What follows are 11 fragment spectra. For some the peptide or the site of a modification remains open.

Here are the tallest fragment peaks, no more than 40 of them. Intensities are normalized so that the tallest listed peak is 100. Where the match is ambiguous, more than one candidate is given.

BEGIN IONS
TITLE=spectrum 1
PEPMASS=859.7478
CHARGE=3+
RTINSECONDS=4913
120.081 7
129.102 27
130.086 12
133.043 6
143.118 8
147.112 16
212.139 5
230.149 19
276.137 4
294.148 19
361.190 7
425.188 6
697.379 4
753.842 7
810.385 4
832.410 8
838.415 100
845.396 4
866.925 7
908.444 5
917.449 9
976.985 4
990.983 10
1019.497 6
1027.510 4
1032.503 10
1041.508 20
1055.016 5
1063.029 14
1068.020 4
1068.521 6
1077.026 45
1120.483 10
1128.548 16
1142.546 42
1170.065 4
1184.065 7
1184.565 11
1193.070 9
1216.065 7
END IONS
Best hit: GLC(cam)TGC(cam)SRLDRTEIITFTAMM(ox)K (confidence 90%)
Matched intensity: 81%
Residues whose order the peaks leave open: G1-D10, R11-E13
Peak identities: 147.112 [y1], 294.148 [y2], 425.188 [y3], 845.396 [y7], 1120.483 [b10], 753.842 [b13++], 810.385 [b14++], 866.925 [b15++], 917.449 [b16++], 990.983 [b17++], 1041.508 [b18++], 1077.026 [b19++], 1142.546 [b20++], 1216.065 [b21++], 129.102 [y1-H2O], 130.086 [y1-NH3], 230.149 [y2-CH4SO], 276.137 [y2-H2O], 361.190 [y3-CH4SO], 908.444 [b16-H2O++], 1032.503 [b18-H2O++], 1068.020 [b19-H2O++], 1068.521 [b19-NH3++], 143.118 [a2], 838.415 [p-CH4SO+++], 120.081 [immonium F], 133.043 [immonium C(cam)]

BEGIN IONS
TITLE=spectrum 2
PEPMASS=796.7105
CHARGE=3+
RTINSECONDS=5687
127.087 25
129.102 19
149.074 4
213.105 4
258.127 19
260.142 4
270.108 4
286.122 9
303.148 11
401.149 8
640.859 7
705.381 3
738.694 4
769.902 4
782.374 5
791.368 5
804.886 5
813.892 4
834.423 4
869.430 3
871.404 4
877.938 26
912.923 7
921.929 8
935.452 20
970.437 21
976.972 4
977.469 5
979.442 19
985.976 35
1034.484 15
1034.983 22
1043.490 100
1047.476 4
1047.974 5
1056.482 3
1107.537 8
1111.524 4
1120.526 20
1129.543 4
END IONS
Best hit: M(ox)KDTDNEEEIREAFRVFDK (confidence 60%); or something unlisted (confidence 40%)
Peak identities: 640.859 [y10++], 705.381 [y11++], 769.902 [y12++], 834.423 [y13++], 129.102 [y1-H2O], 1047.974 [y17-H2O++], 258.127 [b2-H2O]

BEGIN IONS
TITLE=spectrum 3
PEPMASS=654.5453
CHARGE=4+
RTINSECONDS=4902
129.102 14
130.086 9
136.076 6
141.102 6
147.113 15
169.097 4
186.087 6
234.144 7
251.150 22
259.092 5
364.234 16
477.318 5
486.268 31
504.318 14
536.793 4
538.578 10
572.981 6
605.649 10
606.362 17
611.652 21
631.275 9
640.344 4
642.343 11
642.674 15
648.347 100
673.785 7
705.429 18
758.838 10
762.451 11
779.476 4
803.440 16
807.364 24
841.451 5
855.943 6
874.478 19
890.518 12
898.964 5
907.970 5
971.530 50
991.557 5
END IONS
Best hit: QMEELIEEPGLTC(cam)C(cam)IC(cam)REGYK (confidence 90%)
Matched intensity: 19%
Residues whose order the peaks leave open: Q1-L5, I6-E8, G10-L11, T12-Y20
Peak identities: 147.113 [y1], 673.785 [y10++], 758.838 [y12++], 807.364 [y13++], 538.578 [y13+++], 631.275 [b5], 129.102 [y1-H2O], 130.086 [y1-NH3], 136.076 [immonium Y]

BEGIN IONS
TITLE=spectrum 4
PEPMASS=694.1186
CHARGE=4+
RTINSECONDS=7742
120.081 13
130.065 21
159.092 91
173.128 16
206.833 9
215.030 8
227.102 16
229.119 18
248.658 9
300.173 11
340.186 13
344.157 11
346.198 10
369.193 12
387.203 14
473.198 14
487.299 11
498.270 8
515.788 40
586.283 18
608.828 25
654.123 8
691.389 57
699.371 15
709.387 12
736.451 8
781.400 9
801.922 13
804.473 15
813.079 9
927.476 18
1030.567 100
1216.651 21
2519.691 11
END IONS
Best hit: SQQELLLDLMWSIWPELPAYGRK (confidence 90%)
Matched intensity: 78%
Residues whose order the peaks leave open: S1-Q3, L7-D8, L9-M10, W11-I13, P15-E16, P18-K23
Peak identities: 691.389 [y6], 346.198 [y6++], 804.473 [y7], 1030.567 [y9], 515.788 [y9++], 1216.651 [y10], 608.828 [y10++], 801.922 [y13++], 344.157 [b3], 473.198 [b4], 586.283 [b5], 699.371 [b6], 927.476 [b8], 227.102 [int. PE], 229.119 [int. LD], 300.173 [int. IW], 340.186 [int. PEL], 369.193 [int. WSI-H2O], 387.203 [int. WSI], 159.092 [immonium W]

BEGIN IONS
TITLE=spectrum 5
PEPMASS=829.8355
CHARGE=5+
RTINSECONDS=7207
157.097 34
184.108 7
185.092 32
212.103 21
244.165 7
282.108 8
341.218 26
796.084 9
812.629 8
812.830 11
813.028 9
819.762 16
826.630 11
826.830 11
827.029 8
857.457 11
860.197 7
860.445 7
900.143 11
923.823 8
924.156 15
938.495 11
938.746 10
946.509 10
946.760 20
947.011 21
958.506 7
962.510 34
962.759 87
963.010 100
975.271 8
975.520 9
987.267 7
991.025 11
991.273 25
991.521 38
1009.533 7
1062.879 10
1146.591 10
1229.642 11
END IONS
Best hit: SPNPSLLHLC(cam)GSLAQLAC(cam)VEPVRLQAWLTRM(ox)TTSPPK (confidence 90%)
Matched intensity: 27%
Residues whose order the peaks leave open: S1-P2, N3-L9, G11-L13, C18-S34, P36-K37
Peak identities: 244.165 [y2], 341.218 [y3], 796.084 [y20+++], 819.762 [y21+++], 857.457 [y22+++], 900.143 [y23+++], 923.823 [y24+++], 1009.533 [y27+++], 1062.879 [y28+++], 185.092 [b2], 282.108 [b3-NH3], 157.097 [a2], 924.156 [y24+++ isotope]

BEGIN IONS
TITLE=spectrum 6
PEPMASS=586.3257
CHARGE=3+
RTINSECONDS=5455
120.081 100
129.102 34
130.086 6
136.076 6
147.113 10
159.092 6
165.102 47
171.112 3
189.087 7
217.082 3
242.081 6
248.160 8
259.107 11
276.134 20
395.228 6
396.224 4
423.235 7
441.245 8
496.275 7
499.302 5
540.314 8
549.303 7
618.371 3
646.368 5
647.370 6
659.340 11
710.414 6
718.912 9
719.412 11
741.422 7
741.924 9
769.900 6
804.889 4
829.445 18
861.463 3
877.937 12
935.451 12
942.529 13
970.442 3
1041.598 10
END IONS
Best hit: FQPTK(gg)VLGIYTFTK (confidence 99%)
Matched intensity: 66%
Residues whose order the peaks leave open: F1-Q2, P3-K5, G8-I9
Peak identities: 147.113 [y1], 248.160 [y2], 395.228 [y3], 496.275 [y4], 659.340 [y5], 829.445 [y7], 942.529 [y8], 1041.598 [y9], 741.422 [y12++], 276.134 [b2], 129.102 [y1-H2O], 130.086 [y1-NH3], 259.107 [b2-NH3], 171.112 [int. LG], 423.235 [int. PTK(gg)-H2O], 441.245 [int. PTK(gg)], 540.314 [int. PTK(gg)V], 710.414 [int. PTK(gg)VLG], 120.081 [immonium F], 136.076 [immonium Y], 741.924 [y12++ isotope]

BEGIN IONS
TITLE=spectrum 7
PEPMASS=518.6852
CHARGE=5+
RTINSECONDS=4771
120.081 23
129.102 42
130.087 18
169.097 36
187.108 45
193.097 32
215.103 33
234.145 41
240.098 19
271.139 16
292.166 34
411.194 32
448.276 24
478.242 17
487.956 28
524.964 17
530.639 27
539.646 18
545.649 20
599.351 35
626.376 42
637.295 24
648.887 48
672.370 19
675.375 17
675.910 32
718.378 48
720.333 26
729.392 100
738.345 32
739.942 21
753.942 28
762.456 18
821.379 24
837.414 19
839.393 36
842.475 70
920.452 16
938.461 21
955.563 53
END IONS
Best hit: VDTRYTTTQQVVK(gg)LIGSHTISK (confidence 99%)
Matched intensity: 50%
Residues whose order the peaks leave open: V1-D2, T3-T7, Q10-V11, S17-H18, T19-I20, S21-K22
Peak identities: 234.145 [y2], 448.276 [y4], 672.370 [y6], 729.392 [y7], 842.475 [y8], 955.563 [y9], 599.351 [y10++], 648.887 [y11++], 762.456 [y13++], 215.103 [b2], 837.414 [b7], 938.461 [b8], 129.102 [y1-H2O], 130.087 [y1-NH3], 753.942 [y13-NH3++], 920.452 [b8-H2O], 187.108 [a2]

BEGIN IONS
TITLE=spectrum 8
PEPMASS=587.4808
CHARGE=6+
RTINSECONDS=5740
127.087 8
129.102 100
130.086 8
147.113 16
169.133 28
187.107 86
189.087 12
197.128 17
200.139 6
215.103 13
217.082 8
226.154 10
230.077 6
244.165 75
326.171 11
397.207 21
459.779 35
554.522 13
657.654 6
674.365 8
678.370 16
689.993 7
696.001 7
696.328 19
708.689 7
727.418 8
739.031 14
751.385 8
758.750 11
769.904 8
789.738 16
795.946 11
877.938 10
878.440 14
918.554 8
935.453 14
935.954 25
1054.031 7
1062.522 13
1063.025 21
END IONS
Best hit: DVPVEALTTVKPYC(cam)NEIHAQAQLWLKRDPK (confidence 60%); or something unlisted (confidence 40%)
Peak identities: 147.113 [y1], 244.165 [y2], 727.418 [y12++], 795.946 [y13++], 789.738 [y19+++], 215.103 [b2], 129.102 [y1-H2O], 130.086 [y1-NH3], 226.154 [y2-H2O], 187.107 [a2], 326.171 [int. PVE], 397.207 [int. PVEA]

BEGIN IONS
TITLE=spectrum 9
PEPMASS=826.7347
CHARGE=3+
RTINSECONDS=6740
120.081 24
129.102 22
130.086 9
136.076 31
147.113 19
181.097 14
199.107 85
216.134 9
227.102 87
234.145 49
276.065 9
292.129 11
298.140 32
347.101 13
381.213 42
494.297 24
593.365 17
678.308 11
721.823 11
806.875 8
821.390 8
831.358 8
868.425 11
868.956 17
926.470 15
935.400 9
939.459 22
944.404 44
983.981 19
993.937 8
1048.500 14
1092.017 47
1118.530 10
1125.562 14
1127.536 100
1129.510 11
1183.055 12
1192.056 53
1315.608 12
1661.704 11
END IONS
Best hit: YQLDNEISLLIELNHDC(cam)FNK (confidence 35%); or something unlisted (confidence 65%)
Peak identities: 147.113 [y1], 292.129 [b2], 129.102 [y1-H2O], 130.086 [y1-NH3], 120.081 [immonium F], 136.076 [immonium Y]

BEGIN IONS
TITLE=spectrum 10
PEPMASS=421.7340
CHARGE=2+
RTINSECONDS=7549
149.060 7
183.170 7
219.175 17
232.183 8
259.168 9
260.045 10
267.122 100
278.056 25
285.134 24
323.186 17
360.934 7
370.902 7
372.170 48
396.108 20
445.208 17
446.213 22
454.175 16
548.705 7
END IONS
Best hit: unassigned

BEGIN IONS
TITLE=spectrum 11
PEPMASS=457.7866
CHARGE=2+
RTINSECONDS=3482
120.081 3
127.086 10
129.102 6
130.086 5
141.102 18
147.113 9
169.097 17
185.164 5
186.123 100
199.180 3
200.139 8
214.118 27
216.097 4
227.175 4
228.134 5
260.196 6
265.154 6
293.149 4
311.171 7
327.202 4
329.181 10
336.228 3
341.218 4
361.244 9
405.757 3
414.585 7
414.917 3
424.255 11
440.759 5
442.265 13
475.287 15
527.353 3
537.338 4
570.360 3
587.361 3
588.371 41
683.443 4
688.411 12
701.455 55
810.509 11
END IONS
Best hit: NVILNTIK (confidence 95%)
Matched intensity: 73%
Residues whose order the peaks leave open: N1-V2
Peak identities: 147.113 [y1], 260.196 [y2], 361.244 [y3], 475.287 [y4], 588.371 [y5], 701.455 [y6], 214.118 [b2], 327.202 [b3], 129.102 [y1-H2O], 130.086 [y1-NH3], 570.360 [y5-H2O], 683.443 [y6-H2O], 186.123 [a2], 199.180 [int. IL-CO], 200.139 [int. LN-CO], 216.097 [int. NT], 227.175 [int. IL], 228.134 [int. LN], 311.171 [int. LNT-H2O], 329.181 [int. LNT], 341.218 [int. ILN], 442.265 [int. ILNT]

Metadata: Cleaved with trypsin. The peptide ions were fragmented by HCD; the mass spectrometer was Orbitrap Exploris 480.